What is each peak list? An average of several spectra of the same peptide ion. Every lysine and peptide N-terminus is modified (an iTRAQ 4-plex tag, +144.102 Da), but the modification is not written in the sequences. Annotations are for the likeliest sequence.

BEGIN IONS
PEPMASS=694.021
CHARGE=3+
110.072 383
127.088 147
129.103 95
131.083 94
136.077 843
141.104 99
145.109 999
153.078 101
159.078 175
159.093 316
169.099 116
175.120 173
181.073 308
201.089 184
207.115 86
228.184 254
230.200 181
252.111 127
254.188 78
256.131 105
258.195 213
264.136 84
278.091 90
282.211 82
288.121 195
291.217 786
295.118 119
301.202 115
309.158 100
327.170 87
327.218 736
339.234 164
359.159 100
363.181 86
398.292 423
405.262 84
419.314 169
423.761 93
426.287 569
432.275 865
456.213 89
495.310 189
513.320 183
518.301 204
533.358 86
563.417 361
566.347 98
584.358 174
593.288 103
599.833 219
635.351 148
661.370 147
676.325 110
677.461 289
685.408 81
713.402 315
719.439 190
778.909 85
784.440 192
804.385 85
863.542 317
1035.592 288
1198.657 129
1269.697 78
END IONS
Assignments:
- 291.217: y_1 +K
- 563.417: y_2 +K
- 282.211: y_2^2
- 677.461: y_3 +N
- 339.234: y_3^2
- 863.542: y_4 +W
- 432.275: y_4^2
- 1035.592: y_6 +GD
- 518.301: y_6^2
- 1198.657: y_7 +Y
- 599.833: y_7^2
- 1269.697: y_8 +A
- 635.351: y_8^2
- 778.909: y_11^2 +SAE
- 258.195: b_1 +L
- 423.761: y_4-NH3^2
- 327.218: b_2-H3PO4
- 426.287: b_3-H3PO4
- 513.320: b_4-H3PO4
- 593.288: b_4-H2O
- 584.358: b_5-H3PO4
- 713.402: b_6-H3PO4
- 784.440: b_7-H3PO4
- 230.200: a_1
- 661.370: parent-H3PO4^3
- 131.083: int. SA-CO
- 159.078: int. SA
- 201.089: int. AE
- 288.121: int. SAE
- 359.159: int. SAEA
- 136.077: imm Y
- 159.093: imm W
- 145.109: cleaved tag
Proposed peptide: LS[Phospho]VSAEAYGDWNKK (0.99)
Calculated mass: 2079.0403 Da; Backbone bonds with an ion: 9 of 13

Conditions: Sampled organism(s): Plasmodium falciparum. Fragmentation used: HCD.